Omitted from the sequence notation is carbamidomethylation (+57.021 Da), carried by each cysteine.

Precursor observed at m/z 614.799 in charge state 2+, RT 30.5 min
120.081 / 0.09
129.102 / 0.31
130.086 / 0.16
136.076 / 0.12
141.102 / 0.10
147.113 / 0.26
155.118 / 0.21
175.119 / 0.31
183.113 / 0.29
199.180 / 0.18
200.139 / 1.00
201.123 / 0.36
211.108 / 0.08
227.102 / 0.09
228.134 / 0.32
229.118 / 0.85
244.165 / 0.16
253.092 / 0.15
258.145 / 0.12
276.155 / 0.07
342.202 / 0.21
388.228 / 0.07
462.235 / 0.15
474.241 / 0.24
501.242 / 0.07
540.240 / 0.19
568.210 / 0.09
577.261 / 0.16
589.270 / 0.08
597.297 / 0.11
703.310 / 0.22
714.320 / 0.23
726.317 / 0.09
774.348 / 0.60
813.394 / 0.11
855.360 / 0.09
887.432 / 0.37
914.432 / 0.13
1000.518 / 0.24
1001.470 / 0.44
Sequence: NLSTVHDWEK
Confidence: 0.99
Next best: none close
Backbone bonds with an ion: 8 of 9
Organism: Mus musculus
Precursor neutral mass: 1227.583 Da
Order not fixed by the main ion series: N1-L2
Assigned peaks:
120.081 / 0.09 unknown
129.102 / 0.31 y1-18
130.086 / 0.16 y1-17
136.076 / 0.12 unknown
141.102 / 0.10 unknown
147.113 / 0.26 y1
155.118 / 0.21 unknown
175.119 / 0.31 unknown
183.113 / 0.29 unknown
199.180 / 0.18 unknown
200.139 / 1.00 a2
201.123 / 0.36 unknown
211.108 / 0.08 b2-17
227.102 / 0.09 unknown
228.134 / 0.32 b2
229.118 / 0.85 unknown
244.165 / 0.16 unknown
253.092 / 0.15 unknown
258.145 / 0.12 y2-18
276.155 / 0.07 y2
342.202 / 0.21 unknown
388.228 / 0.07 unknown
462.235 / 0.15 y3
474.241 / 0.24 unknown
501.242 / 0.07 y8^2+
540.240 / 0.19 unknown
568.210 / 0.09 unknown
577.261 / 0.16 y4
589.270 / 0.08 unknown
597.297 / 0.11 unknown
703.310 / 0.22 unknown
714.320 / 0.23 y5
726.317 / 0.09 unknown
774.348 / 0.60 unknown
813.394 / 0.11 y6
855.360 / 0.09 unknown
887.432 / 0.37 unknown
914.432 / 0.13 y7
1000.518 / 0.24 unknown
1001.470 / 0.44 y8
Another precursor seems to contribute: VEIIANDQGNR [z=2] - y1 at 175.12 | b2 at 229.12 | b3 at 342.20 | y4 at 474.24 | y5 at 589.27 | y6 at 703.31 | y7 at 774.35 | y8 at 887.43 | y9 at 1000.52

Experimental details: Taxonomy: Mus musculus. Conditions of this sample: material: male germ cells; time: round spermatids; fraction: fraction 1. The peptides come from proteins digested with trypsin. Instrument: Q Exactive HF; fragmentation: HCD.